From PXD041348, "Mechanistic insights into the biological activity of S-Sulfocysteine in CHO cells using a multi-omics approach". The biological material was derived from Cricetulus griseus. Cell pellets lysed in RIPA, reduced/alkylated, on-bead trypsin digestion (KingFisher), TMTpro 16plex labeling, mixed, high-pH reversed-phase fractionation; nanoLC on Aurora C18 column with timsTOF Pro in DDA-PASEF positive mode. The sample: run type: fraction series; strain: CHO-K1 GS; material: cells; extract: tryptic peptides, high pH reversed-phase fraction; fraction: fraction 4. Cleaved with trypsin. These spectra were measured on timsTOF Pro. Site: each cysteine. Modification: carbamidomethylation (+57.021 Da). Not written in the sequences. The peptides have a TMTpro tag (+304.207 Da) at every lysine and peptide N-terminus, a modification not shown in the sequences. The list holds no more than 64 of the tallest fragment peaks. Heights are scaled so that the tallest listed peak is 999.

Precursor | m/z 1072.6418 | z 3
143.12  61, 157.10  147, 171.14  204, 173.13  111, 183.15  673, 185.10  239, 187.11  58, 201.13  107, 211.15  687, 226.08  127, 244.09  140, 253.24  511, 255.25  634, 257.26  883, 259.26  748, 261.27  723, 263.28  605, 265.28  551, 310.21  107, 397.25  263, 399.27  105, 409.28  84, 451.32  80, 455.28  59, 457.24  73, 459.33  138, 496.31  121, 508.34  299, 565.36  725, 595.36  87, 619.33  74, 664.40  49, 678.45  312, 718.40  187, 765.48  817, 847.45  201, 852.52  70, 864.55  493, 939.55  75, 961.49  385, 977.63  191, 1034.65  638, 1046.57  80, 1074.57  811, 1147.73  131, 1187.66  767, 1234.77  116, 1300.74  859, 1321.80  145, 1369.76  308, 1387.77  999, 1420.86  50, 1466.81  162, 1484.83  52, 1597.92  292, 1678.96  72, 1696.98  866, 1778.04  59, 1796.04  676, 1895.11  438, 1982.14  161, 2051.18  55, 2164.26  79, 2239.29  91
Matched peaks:
mz,ion
226.08,internal EN-H2O
244.09,internal EN
310.21,internal PLV
397.25,internal SPLV
409.28,internal PLVV
451.32,y1+
508.34,y2+
565.36,y3+
619.33,b3+
678.45,y4+
718.40,b4+
765.48,y5+
847.45,b5+
864.55,y6+
961.49,b6+
977.63,y7+
1034.65,y8+
1046.57,a7+
1074.57,b7+
1147.73,y9+
1187.66,b8+
1234.77,y10+
1300.74,b9+
1321.80,y11+
1369.76,b10-H2O+
1387.77,b10+
1420.86,y12+
1466.81,b11-H2O+
1484.83,b11+
1597.92,b12+
1678.96,b13-H2O+
1696.98,b13+
1778.04,b14-H2O+
1796.04,b14+
1895.11,b15+
1982.14,b16+
2051.18,b17-H2O+
2164.26,b18-H2O+
2239.29,b19+
Interpretation: DQAVENILLSPLVVVSSLGLVSLGGK 0.99
Modified residues: only the fixed ones; Formula: C133[13C]14H253N31[15N]4O43; Theoretical neutral mass: 3214.9038 Da; Error: -0.1 ppm; Source protein: Serpin H1 (A0A8C2N2D8); Protein positions: 60-85; Protein's organism: Cricetulus griseus; Neutral mass: 3214.904 Da